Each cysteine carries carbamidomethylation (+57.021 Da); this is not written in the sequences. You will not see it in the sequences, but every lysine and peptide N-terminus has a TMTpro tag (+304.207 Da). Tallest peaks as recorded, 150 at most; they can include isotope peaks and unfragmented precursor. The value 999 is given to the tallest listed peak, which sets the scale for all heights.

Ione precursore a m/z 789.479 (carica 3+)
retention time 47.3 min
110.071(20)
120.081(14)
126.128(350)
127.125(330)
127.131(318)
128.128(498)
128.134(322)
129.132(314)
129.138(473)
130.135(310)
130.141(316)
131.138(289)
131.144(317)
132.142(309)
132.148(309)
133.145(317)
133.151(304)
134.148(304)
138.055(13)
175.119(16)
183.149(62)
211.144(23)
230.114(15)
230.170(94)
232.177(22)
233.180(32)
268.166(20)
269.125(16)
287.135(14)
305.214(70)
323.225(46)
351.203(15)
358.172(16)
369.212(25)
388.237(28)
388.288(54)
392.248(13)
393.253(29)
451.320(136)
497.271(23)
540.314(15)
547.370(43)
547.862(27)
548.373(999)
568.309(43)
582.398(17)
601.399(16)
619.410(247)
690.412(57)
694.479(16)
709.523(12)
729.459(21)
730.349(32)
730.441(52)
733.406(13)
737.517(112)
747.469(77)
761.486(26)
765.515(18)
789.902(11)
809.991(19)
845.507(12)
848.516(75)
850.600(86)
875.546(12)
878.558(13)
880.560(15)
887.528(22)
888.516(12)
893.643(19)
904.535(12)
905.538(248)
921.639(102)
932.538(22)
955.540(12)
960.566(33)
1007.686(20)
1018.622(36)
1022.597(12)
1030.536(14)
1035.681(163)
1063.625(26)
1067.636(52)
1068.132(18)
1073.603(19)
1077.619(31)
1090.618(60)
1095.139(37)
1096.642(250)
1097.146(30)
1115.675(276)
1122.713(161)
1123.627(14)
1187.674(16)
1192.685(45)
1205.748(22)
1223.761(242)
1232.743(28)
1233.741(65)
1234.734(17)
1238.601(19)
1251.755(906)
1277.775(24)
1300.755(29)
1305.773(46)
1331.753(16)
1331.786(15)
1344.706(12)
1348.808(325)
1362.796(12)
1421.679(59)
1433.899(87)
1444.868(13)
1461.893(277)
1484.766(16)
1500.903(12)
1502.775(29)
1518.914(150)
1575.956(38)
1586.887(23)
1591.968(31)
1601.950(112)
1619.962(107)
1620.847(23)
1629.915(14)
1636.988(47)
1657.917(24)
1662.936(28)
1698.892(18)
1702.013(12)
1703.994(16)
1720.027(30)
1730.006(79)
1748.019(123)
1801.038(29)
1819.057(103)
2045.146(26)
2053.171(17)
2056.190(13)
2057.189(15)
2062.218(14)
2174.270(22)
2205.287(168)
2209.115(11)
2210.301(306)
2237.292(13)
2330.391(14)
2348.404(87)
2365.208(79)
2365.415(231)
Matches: {"KLANSEPIGTQAPK": "99%"}
Formula: C87[13C]21H183N21[15N]6O30
Calculated mass: 2365.4151 Da
Share of listed intensity explained: 79%
Bonds covered: 13 of 13
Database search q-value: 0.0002
Neutral mass: 2365.415 Da
Assignments: y1 = 451.320, y2 = 548.373, y3 = 619.410, y4 = 747.469, y5 = 848.516, y6 = 905.538, y7 = 1018.622, y8 = 1115.675, y10 = 1331.753, y13 = 1629.915, b1 = 737.517, b2 = 850.600, b3 = 921.639, b4 = 1035.681, b5 = 1122.713, b6 = 1251.755, b7 = 1348.808, b8 = 1461.893, b9 = 1518.914, b10 = 1619.962, b11 = 1748.019, b12 = 1819.057, y3-H2O = 601.399, y4-H2O = 729.459, y4-NH3 = 730.441, y6-H2O = 887.528, y6-NH3 = 888.516, b6-H2O = 1233.741, b7-NH3 = 1331.786, b8-NH3 = 1444.868, b9-H2O = 1500.903, b10-H2O = 1601.950, b11-H2O = 1730.006, b12-H2O = 1801.038, a1 = 709.523, a3 = 893.643, a4 = 1007.686, a6 = 1223.761, a8 = 1433.899, a10 = 1591.968, a11 = 1720.027, int PI-CO = 183.149, int PI = 211.144, int TQ = 230.114, int PIG = 268.166, int GTQ-H2O = 269.125, int GTQ = 287.135, int GTQA = 358.172, int PIGT = 369.212, int PIGTQ = 497.271, int PIGTQA = 568.309, tag ion = 305.214, reporter ion = 126.128, reporter ion = 127.125, reporter ion = 127.131, reporter ion = 128.128, reporter ion = 128.134, reporter ion = 129.132, reporter ion = 129.138, reporter ion = 130.135, reporter ion = 130.141, reporter ion = 131.138, reporter ion = 131.144, reporter ion = 132.142, reporter ion = 132.148, reporter ion = 133.145, reporter ion = 133.151, reporter ion = 134.148, b6-H2O M+1 = 1234.734

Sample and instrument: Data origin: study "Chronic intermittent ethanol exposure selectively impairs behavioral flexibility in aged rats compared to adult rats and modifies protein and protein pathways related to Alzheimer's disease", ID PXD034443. Sample from Rattus norvegicus. Sample details: material: hippocampus; time: young adult (8 weeks old at start); tmt mix: ethanol gavage and water gavage rats; fraction: 13. The protease used was trypsin. MS used: Q Exactive HF.